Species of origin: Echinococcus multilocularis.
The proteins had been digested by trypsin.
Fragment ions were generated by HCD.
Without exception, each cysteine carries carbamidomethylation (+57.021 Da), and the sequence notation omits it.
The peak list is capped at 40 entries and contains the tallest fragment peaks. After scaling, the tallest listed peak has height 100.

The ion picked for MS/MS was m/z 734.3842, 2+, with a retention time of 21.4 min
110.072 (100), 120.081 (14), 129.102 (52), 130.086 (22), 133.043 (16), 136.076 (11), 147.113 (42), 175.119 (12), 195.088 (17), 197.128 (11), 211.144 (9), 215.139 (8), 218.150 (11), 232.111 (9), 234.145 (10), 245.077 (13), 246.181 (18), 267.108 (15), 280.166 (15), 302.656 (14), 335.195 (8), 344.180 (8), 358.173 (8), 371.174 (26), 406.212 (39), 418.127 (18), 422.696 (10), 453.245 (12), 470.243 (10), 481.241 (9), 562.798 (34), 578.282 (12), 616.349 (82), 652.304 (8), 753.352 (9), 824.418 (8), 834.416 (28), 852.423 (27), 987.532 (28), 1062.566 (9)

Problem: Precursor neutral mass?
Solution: M = (m/z − 1.00728) × 2 = 1466.754 Da.

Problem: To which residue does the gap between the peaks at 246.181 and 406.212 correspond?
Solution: Gap: 160.031 | Match: cysteine (C) with carbamidomethylation | Residue mass: 160.031

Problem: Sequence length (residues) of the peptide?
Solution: 13 residues in total.

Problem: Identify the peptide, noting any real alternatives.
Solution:
1. ITEHGNTVPICVK | secure

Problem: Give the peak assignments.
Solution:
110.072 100 imm H
120.081 14 n/a
129.102 52 y1-H2O
130.086 22 y1-NH3
133.043 16 imm C(cam)
136.076 11 n/a
147.113 42 y1
175.119 12 n/a
195.088 17 internal HG
197.128 11 b2-H2O
211.144 9 internal PI
215.139 8 b2
218.150 11 n/a
232.111 9 n/a
234.145 10 n/a
245.077 13 n/a
246.181 18 y2
267.108 15 internal EH
280.166 15 n/a
302.656 14 n/a
335.195 8 n/a
344.180 8 b3
358.173 8 n/a
371.174 26 internal PIC
406.212 39 y3
418.127 18 n/a
422.696 10 n/a
453.245 12 a4
470.243 10 internal VPIC
481.241 9 b4
562.798 34 y10++
578.282 12 n/a
616.349 82 y5
652.304 8 b6
753.352 9 b7
824.418 8 n/a
834.416 28 b8-H2O
852.423 27 b8
987.532 28 y9
1062.566 9 b10

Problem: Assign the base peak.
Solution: The peak at m/z 110.072 is the ion imm H, which here means the immonium ion of histidine.

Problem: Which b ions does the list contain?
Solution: b2, b3, b4, b6, b7, b8 and b10.

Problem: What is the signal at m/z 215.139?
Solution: The ion b2 accounts for m/z 215.139: the first 2 residues (IT), charge 1+.

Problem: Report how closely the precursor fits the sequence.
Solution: The mass error is -0.9 ppm, as the calculated m/z is 734.3849.